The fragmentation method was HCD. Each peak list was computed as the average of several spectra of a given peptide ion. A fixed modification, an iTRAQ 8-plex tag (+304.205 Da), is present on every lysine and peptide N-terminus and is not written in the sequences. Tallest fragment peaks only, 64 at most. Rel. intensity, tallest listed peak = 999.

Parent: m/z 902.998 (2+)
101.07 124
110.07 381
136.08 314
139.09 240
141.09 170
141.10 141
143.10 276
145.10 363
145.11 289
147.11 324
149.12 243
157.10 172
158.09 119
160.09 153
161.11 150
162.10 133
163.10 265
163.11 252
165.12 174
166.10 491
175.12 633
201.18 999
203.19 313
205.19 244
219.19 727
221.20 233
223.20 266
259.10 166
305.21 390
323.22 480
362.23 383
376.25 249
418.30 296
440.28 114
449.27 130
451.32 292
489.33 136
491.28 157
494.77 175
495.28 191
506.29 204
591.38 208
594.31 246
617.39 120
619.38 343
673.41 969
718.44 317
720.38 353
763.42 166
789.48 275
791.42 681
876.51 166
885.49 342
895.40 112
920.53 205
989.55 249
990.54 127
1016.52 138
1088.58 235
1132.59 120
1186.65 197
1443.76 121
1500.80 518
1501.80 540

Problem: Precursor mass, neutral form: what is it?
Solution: Result 1803.981 Da; calc: (m/z − 1.00728) × 2.

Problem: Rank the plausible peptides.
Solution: GSGLVAMPDGVLQTR (99%)

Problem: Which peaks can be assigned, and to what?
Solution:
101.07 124 Imm-Q
110.07 381 unknown
136.08 314 unknown
139.09 240 unknown
141.09 170 unknown
141.10 141 unknown
143.10 276 unknown
145.10 363 unknown
145.11 289 unknown
147.11 324 unknown
149.12 243 unknown
157.10 172 unknown
158.09 119 y1-NH3
160.09 153 unknown
161.11 150 unknown
162.10 133 unknown
163.10 265 unknown
163.11 252 unknown
165.12 174 unknown
166.10 491 unknown
175.12 633 y1
201.18 999 unknown
203.19 313 unknown
205.19 244 unknown
219.19 727 unknown
221.20 233 unknown
223.20 266 unknown
259.10 166 unknown
305.21 390 tag ion
323.22 480 unknown
362.23 383 b1
376.25 249 unknown
418.30 296 unknown
440.28 114 unknown
449.27 130 b2
451.32 292 unknown
489.33 136 unknown
491.28 157 unknown
494.77 175 unknown
495.28 191 unknown
506.29 204 b3
591.38 208 a4
594.31 246 unknown
617.39 120 unknown
619.38 343 b4
673.41 969 y6
718.44 317 b5
720.38 353 unknown
763.42 166 unknown
789.48 275 b6
791.42 681 unknown
876.51 166 unknown
885.49 342 y8
895.40 112 unknown
920.53 205 b7
989.55 249 unknown
990.54 127 unknown
1016.52 138 y9
1088.58 235 unknown
1132.59 120 b9
1186.65 197 y11
1443.76 121 y14
1500.80 518 unknown
1501.80 540 unknown

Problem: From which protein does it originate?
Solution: UPF0098 protein YbhB (ybhB, P12994), residues 81 to 95.

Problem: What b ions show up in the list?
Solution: b1, b2, b3, b4, b5, b6, b7 and b9.

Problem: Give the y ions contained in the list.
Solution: y1, y6, y8, y9, y11 and y14.